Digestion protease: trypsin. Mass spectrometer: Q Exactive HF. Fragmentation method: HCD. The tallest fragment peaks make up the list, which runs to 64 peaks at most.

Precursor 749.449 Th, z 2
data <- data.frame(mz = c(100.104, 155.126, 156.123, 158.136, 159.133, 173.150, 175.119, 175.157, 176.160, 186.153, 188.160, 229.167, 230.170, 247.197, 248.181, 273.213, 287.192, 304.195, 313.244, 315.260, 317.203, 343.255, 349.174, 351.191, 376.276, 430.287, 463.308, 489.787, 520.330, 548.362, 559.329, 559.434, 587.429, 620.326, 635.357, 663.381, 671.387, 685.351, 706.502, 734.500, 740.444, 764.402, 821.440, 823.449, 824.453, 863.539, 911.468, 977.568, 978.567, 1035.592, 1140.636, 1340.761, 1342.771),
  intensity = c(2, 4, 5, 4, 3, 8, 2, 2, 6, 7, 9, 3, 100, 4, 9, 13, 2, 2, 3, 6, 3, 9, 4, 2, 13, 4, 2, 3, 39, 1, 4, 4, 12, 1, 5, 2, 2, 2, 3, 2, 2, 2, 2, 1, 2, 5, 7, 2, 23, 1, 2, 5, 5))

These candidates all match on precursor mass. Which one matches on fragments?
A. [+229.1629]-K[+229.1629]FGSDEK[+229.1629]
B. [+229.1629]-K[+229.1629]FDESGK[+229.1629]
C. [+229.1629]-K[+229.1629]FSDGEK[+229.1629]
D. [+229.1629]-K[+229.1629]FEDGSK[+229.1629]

Best fit: D

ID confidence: confident, 99%
Fragment annotation:
230.170  whole tag
376.276  y1
463.308  y2
489.787  b4++
520.330  y3
559.434  a1
587.429  b1
635.357  y4
706.502  a2
734.500  b2
740.444  precursor-H2O++
764.402  y5
863.539  b3
911.468  y6
978.567  b4
1035.592  b5